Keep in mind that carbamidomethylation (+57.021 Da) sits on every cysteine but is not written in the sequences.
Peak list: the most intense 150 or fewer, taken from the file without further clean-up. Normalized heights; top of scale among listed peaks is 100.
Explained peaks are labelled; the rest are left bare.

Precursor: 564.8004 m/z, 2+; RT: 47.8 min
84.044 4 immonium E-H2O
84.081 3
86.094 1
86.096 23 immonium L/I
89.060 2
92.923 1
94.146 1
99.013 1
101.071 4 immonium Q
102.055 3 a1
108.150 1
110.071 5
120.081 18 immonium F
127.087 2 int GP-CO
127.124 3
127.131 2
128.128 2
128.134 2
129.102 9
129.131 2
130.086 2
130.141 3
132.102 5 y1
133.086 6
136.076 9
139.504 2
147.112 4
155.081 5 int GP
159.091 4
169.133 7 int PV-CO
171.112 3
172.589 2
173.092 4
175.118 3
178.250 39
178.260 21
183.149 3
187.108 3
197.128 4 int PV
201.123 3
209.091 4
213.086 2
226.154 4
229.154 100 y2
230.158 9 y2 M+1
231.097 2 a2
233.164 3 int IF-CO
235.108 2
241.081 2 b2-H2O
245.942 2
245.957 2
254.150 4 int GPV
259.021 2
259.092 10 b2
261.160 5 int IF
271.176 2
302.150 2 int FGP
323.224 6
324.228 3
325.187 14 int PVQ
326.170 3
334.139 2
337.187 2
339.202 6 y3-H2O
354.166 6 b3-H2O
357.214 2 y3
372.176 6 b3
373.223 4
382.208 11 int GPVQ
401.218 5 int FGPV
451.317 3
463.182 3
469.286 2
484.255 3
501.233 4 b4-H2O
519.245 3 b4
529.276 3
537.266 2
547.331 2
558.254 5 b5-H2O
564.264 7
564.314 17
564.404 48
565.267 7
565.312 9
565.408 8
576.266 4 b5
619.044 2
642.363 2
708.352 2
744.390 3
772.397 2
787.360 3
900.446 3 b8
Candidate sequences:
1. EEIFGPVQPL, 0.99
PTMs: none
Elemental formula: C53H81N11O16
Calculated monoisotopic mass: 1127.5863 Da
Explained intensity: 47%
Precursor neutral mass: 1127.586 Da

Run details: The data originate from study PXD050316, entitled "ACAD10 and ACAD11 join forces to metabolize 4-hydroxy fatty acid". Taxonomy: Homo sapiens. HA/SBP-tagged ACAD10 affinity-purified from HepG2 lysate with anti-HA or streptavidin beads; S-Trap digestion with trypsin/LysC; nano-LC reversed-phase C18 gradient; Orbitrap Fusion Lumos DDA with HCD, Orbitrap MS1/MS2; Proteome Discoverer Sequest search. The peptides come from proteins digested with trypsin. MS2 spectra: HCD, acquired on Orbitrap Fusion Lumos.